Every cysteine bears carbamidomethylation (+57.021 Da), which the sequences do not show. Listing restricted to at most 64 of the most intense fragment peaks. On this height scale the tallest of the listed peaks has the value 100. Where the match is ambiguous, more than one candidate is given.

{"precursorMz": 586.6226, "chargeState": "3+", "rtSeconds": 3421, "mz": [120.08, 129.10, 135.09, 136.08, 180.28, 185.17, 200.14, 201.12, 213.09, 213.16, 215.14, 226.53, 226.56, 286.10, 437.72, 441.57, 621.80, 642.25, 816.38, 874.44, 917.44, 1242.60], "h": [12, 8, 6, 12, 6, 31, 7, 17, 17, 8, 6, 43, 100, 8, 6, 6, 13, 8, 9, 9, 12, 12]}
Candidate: VLSTDPDLTMSAHWGK, very likely
Formula: C77H120N20O25S
Precursor error: +0.3 ppm
Share of listed intensity explained: 26%
Backbone bonds with an ion: 4 of 15
Precursor neutral mass: 1756.846 Da
Annotated peaks: 185.17 a2, 621.80 y11^2, 917.44 y8, 1242.60 y11, 816.38 y7, 129.10 y1-H2O, 213.16 b2

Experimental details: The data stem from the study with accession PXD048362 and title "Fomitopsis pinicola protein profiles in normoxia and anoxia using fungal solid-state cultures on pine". Sample from Fomitopsis pinicola. The peptides result from digestion with trypsin. Data were collected on Orbitrap Exploris 480.